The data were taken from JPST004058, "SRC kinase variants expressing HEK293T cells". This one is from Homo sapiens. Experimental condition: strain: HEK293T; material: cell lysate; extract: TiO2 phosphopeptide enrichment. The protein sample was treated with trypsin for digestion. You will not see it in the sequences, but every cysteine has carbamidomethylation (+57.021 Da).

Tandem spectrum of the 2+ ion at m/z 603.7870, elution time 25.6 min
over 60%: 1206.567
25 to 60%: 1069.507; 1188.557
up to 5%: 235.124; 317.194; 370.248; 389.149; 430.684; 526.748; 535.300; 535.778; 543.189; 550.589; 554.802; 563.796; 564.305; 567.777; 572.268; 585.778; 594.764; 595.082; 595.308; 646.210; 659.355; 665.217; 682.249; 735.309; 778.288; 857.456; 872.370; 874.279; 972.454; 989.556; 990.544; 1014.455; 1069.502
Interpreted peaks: prec 1206.567, y9 1069.507, y8 972.454, b6^2 389.149, y3 317.194, prec-H3PO4^2 554.802, y9-NH3^2 526.748, int(DY[+79.9663]AI) 543.189, b7-H2O 872.370, b5-H2O 646.210, b9-H2O 1014.455
Best match: HPDY[+79.9663]AILAAR - high
Modified residues: phosphorylation on Y4
Formula: C51H80N15O17P
Calculated mass: 1205.5594 Da
Mass error: +0.0 ppm
Intensity explained: 66%
Bonds covered: 4 of 9
Neutral mass: 1205.559 Da